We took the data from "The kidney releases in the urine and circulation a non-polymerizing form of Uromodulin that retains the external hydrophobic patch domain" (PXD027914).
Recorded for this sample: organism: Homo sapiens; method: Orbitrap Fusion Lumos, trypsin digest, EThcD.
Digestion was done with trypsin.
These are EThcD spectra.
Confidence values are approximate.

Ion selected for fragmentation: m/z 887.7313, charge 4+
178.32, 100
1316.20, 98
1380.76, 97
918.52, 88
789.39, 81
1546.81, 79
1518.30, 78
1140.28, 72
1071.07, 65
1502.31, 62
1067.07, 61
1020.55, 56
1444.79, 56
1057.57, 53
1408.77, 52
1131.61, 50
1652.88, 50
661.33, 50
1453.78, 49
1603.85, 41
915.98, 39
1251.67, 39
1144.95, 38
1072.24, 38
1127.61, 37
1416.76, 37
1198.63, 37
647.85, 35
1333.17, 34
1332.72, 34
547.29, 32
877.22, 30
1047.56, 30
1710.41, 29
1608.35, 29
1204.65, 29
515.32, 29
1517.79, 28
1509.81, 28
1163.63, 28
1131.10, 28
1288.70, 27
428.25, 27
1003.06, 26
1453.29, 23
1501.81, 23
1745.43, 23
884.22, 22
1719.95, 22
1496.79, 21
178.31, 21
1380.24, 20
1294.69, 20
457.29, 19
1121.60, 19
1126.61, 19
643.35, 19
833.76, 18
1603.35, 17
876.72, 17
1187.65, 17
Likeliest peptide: VAFDPNQRPVGIPTIPGNLEQLQEKFEGIVNK
Conf.: 50%
Competing matches: VAFDPNQRPVGIPTLPGNLEQLQEKFEGIVNK - 50%
I/L variants: identical fragment masses.
Measured neutral mass: 3546.896 Da
Fragment annotation (best match): 457.29 -> z4, 515.32 -> z5+H, 547.29 -> c5, 643.35 -> z6, 647.85 -> b12 2+, 661.33 -> c6, 789.39 -> c7, 918.52 -> z8, 1020.55 -> z18 2+, 1047.56 -> z9, 1067.07 -> c20 2+, 1071.07 -> z19 2+, 1072.24 -> z29 3+, 1126.61 -> y30 3+, 1127.61 -> y20 2+, 1131.10 -> c21 2+, 1131.61 -> c21 2+ M+1, 1140.28 -> c31 3+, 1144.95 -> z31 3+, 1187.65 -> c22 2+, 1198.63 -> c11, 1204.65 -> z22 2+, 1251.67 -> c23 2+, 1288.70 -> z11, 1294.69 -> b12, 1316.20 -> c24 2+, 1380.24 -> c25 2+, 1380.76 -> z25 2+, 1408.77 -> c13, 1416.76 -> z12, 1444.79 -> z26 2+, 1453.78 -> c26 2+, 1501.81 -> z27 2+, 1502.31 -> z27 2+ M+1, 1509.81 -> c14, 1518.30 -> c27 2+, 1546.81 -> c28 2+, 1603.35 -> c29 2+, 1603.85 -> c29 2+ M+1, 1652.88 -> c30 2+, 1719.95 -> c16